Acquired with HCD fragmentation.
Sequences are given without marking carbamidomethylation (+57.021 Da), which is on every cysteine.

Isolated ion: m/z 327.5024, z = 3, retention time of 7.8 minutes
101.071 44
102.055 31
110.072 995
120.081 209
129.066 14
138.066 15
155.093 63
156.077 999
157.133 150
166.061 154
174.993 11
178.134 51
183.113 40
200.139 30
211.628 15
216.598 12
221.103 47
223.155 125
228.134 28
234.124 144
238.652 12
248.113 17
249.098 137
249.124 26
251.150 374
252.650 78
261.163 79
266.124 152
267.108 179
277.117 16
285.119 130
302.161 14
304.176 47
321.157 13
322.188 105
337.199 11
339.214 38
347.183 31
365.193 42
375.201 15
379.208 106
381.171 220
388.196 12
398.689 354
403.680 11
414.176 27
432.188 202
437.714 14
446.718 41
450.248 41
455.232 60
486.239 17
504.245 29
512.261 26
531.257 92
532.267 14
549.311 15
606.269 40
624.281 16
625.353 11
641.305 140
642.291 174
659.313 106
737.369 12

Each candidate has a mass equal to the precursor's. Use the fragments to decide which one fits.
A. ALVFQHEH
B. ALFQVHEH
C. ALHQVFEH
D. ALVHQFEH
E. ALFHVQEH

Option C. b and y ion matches: 4 for A, 4 for B, 11 for C, 7 for D and 4 for E.

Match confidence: near certain, 99%
Interpreted peaks: Q immonium (101.071) | E immonium (102.055) | H immonium (110.072) | F immonium (120.081) | y1-H2O (138.066) | y1 (156.077) | a2 (157.133) | int QV-CO (200.139) | y3++ (216.598) | int LH-CO (223.155) | int QV (228.134) | int FE-CO (249.124) | int LH (251.150) | int HQ (266.124) | y2-H2O (267.108) | int FE (277.117) | y2 (285.119) | b3-H2O (304.176) | y5-H2O++ (321.157) | b3 (322.188) | int HQV (365.193) | int QVF (375.201) | int LHQ (379.208) | y6++ (398.689) | y3-H2O (414.176) | y3 (432.188) | y7-NH3++ (446.718) | b4 (450.248) | y7++ (455.232) | int QVFE (504.245) | int HQVF (512.261) | y4 (531.257) | b5 (549.311) | y5-H2O (641.305) | y5-NH3 (642.291) | y5 (659.313)